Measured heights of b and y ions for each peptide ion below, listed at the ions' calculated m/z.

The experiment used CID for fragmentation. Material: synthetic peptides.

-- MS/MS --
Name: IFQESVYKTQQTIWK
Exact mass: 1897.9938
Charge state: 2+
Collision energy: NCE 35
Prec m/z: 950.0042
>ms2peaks
333.192  33 = y(2);
389.218  4 = b(3);
446.276  8 = y(3);
518.261  4 = b(4);
547.324  12 = y(4);
675.382  12 = y(5);
691.377  12 = y(11)(2+);
704.361  12 = b(6);
727.370  8 = b(12)(2+);
755.899  12 = y(12)(2+);
783.912  4 = b(13)(2+);
803.441  21 = y(6);
819.928  25 = y(13)(2+);
867.425  21 = b(7);
876.951  12 = b(14)(2+);
893.462  42 = y(14)(2+);
904.489  83 = y(7);
1032.584  58 = y(8);
1096.567  17 = b(9);
1195.647  100 = y(9);
1224.626  12 = b(10);
1294.715  25 = y(10);
1352.684  8 = b(11);
1381.747  33 = y(11);
1510.790  12 = y(12);
1566.816  38 = b(13);
1752.896  8 = b(14)

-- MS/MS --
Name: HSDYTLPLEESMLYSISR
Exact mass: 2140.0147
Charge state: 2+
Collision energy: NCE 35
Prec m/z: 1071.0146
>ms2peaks
462.267  3 = y(4);
503.188  3 = b(4);
528.753  2 = b(9)(2+);
604.236  7 = b(5);
607.790  3 = y(10)(2+);
625.330  5 = y(5);
636.791  1 = b(11)(2+);
702.311  2 = b(12)(2+);
712.858  3 = y(12)(2+);
717.320  30 = b(6);
738.414  5 = y(6);
814.373  4 = b(7);
819.924  1 = y(14)(2+);
840.385  3 = b(14)(2+);
869.455  3 = y(7);
883.901  1 = b(15)(2+);
927.457  3 = b(8);
940.443  1 = b(16)(2+);
956.487  6 = y(8);
1056.500  6 = b(9);
1085.530  8 = y(9);
1185.542  2 = b(10);
1214.572  8 = y(10);
1327.656  4 = y(11);
1424.709  100 = y(12);
1516.699  2 = b(13);
1537.793  12 = y(13);
1638.841  7 = y(14);
1679.762  2 = b(14);
1766.794  1 = b(15);
1801.904  7 = y(15);
1916.931  7 = y(16);
1966.910  2 = b(17)

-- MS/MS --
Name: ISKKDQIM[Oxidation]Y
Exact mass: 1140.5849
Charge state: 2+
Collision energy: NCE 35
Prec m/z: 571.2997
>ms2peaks
182.081  4 = y(1);
201.123  7 = b(2);
329.218  52 = b(3);
407.194  5 = y(6)(2+);
442.201  15 = y(3);
457.313  15 = b(4);
471.242  43 = y(7)(2+);
480.763  77 = b(8)(2+);
514.758  82 = y(8)(2+);
685.286  6 = y(5);
700.399  22 = b(6);
813.483  100 = b(7);
941.476  18 = y(7);
960.518  2 = b(8);
1028.508  11 = y(8)

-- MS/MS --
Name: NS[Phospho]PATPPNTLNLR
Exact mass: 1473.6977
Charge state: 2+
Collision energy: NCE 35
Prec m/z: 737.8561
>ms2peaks
282.049  1 = b(2);
402.246  2 = y(3);
450.138  2 = b(4);
462.767  4 = y(8)(2+);
515.330  1 = y(4);
551.186  11 = b(5);
597.336  14 = y(11)(2+);
616.378  2 = y(5);
680.835  9 = y(12)(2+);
730.421  3 = y(6);
827.473  1 = y(7);
924.526  100 = y(8);
1025.574  4 = y(9);
1193.664  2 = y(11)

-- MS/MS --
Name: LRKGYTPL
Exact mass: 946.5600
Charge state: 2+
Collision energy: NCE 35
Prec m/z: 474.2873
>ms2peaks
229.155  100 = y(2);
270.192  4 = b(2);
330.202  11 = y(3);
360.214  3 = b(6)(2+);
398.287  2 = b(3);
408.740  22 = b(7)(2+);
417.745  56 = y(7)(2+);
455.309  5 = b(4);
618.372  18 = b(5);
678.382  6 = y(6);
719.420  81 = b(6);
816.473  1 = b(7);
834.483  2 = y(7)

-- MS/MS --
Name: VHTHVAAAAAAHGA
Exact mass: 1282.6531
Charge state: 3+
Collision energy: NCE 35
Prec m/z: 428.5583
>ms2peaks
147.076  4 = y(2);
213.608  4 = y(5)(2+);
237.135  2 = b(2);
238.124  3 = b(4)(2+);
249.127  2 = y(6)(2+);
284.135  14 = y(3);
287.658  6 = b(5)(2+);
320.164  4 = y(8)(2+);
323.177  12 = b(6)(2+);
338.182  3 = b(3);
355.172  9 = y(4);
355.683  5 = y(9)(2+);
358.696  100 = b(7)(2+);
394.214  95 = b(8)(2+);
405.217  56 = y(10)(2+);
465.251  14 = b(10)(2+);
475.241  4 = b(4);
497.247  74 = y(6);
500.770  17 = b(11)(2+);
568.284  93 = y(7);
569.299  43 = b(12)(2+);
574.310  2 = b(5);
597.810  5 = b(13)(2+);
639.321  3 = y(8);
645.347  1 = b(6);
716.384  4 = b(7);
787.421  1 = b(8);
858.458  1 = b(9);
1000.532  3 = b(11)

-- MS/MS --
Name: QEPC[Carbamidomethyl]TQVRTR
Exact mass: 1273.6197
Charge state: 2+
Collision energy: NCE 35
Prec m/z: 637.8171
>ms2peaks
258.108  2 = b(2);
509.267  100 = y(8)(2+);
573.788  5 = y(9)(2+);
616.240  9 = b(5);
1017.526  2 = y(8);
1100.515  5 = b(9)

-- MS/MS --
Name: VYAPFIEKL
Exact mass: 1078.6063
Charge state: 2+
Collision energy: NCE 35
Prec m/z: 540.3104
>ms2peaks
260.197  8 = y(2);
263.139  54 = b(2);
334.176  40 = b(3);
373.726  5 = y(6)(2+);
389.239  5 = y(3);
409.245  26 = y(7)(2+);
474.763  26 = b(8)(2+);
490.776  4 = y(8)(2+);
502.324  4 = y(4);
578.297  2 = b(5);
649.392  3 = y(5);
691.381  5 = b(6);
746.445  94 = y(6);
817.482  100 = y(7);
820.424  14 = b(7);
948.519  7 = b(8);
980.545  6 = y(8)

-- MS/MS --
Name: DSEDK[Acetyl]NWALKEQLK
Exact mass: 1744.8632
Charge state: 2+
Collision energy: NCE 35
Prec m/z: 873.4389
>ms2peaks
260.197  2 = y(2);
332.109  1 = b(3);
388.255  7 = y(3);
415.261  2 = y(7)(2+);
447.136  2 = b(4);
517.298  23 = y(4);
565.322  1 = y(9)(2+);
615.293  1 = b(10)(2+);
617.241  8 = b(5);
645.393  34 = y(5);
650.375  54 = y(10)(2+);
679.815  4 = b(11)(2+);
707.888  30 = y(11)(2+);
731.284  5 = b(6);
743.844  3 = b(12)(2+);
758.477  32 = y(6);
772.409  10 = y(12)(2+);
800.386  6 = b(13)(2+);
815.925  100 = y(13)(2+);
829.514  46 = y(7);
917.364  12 = b(7);
988.401  9 = b(8);
1015.594  31 = y(8);
1101.485  15 = b(9);
1129.636  30 = y(9);
1229.580  2 = b(10);
1299.742  6 = y(10);
1358.622  12 = b(11);
1414.769  3 = y(11);
1486.681  11 = b(12);
1599.765  9 = b(13)

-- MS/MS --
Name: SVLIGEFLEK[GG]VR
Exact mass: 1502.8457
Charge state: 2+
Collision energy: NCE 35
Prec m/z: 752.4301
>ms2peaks
274.187  8 = y(2);
300.192  30 = b(3);
413.276  14 = b(4);
453.264  5 = y(6)(2+);
470.297  3 = b(5);
516.325  42 = y(3);
546.296  9 = y(8)(2+);
599.340  9 = b(6);
602.838  47 = y(9)(2+);
615.840  14 = b(10)(2+);
645.368  47 = y(4);
659.380  83 = y(10)(2+);
665.374  4 = b(11)(2+);
708.914  9 = y(11)(2+);
758.452  26 = y(5);
859.492  12 = b(8);
905.520  46 = y(6);
988.535  12 = b(9);
1034.563  19 = y(7);
1091.584  100 = y(8);
1204.668  16 = y(9);
1230.673  9 = b(10);
1317.753  2 = y(10);
1329.741  26 = b(11)

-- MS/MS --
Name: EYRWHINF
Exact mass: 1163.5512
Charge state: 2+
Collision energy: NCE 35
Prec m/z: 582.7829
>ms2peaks
280.129  19 = y(2);
386.680  6 = b(5)(2+);
443.222  19 = b(6)(2+);
500.243  100 = b(7)(2+);
518.262  31 = y(7)(2+);
530.272  6 = y(4);
772.353  25 = b(5);
885.437  38 = b(6);
999.480  12 = b(7)

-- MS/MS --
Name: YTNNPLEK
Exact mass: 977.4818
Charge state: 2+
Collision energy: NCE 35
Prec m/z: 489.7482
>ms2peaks
147.113  2 = y(1);
265.118  26 = b(2);
276.155  7 = y(2);
357.693  4 = y(6)(2+);
379.161  2 = b(3);
389.239  1 = y(3);
408.217  3 = y(7)(2+);
486.292  1 = y(4);
600.335  12 = y(5);
703.341  4 = b(6);
714.378  100 = y(6);
815.426  21 = y(7);
832.384  6 = b(7)

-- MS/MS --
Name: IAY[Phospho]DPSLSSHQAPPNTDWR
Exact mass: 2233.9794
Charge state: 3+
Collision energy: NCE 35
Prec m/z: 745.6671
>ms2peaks
361.198  28 = y(2);
428.158  8 = b(3);
443.214  12 = y(7)(2+);
476.225  1 = y(3);
542.762  2 = y(9)(2+);
543.185  21 = b(4);
576.242  2 = b(10)(2+);
577.273  2 = y(4);
611.292  4 = y(10)(2+);
640.238  9 = b(5);
654.808  4 = y(11)(2+);
675.790  22 = b(12)(2+);
691.316  3 = y(5);
698.324  14 = y(12)(2+);
724.316  8 = b(13)(2+);
727.270  20 = b(6);
754.866  1 = y(13)(2+);
788.369  6 = y(6);
798.382  2 = y(14)(2+);
829.864  2 = b(15)(2+);
840.354  5 = b(7);
846.908  77 = y(15)(2+);
885.421  42 = y(7);
904.422  20 = y(16)(2+);
927.386  2 = b(8);
937.901  22 = b(17)(2+);
956.458  12 = y(8);
1014.418  1 = b(9);
1025.936  100 = y(17)(2+);
1030.941  1 = b(18)(2+);
1061.455  33 = y(18)(2+);
1084.517  3 = y(9);
1151.477  2 = b(10);
1350.573  12 = b(12);
1447.625  1 = b(13)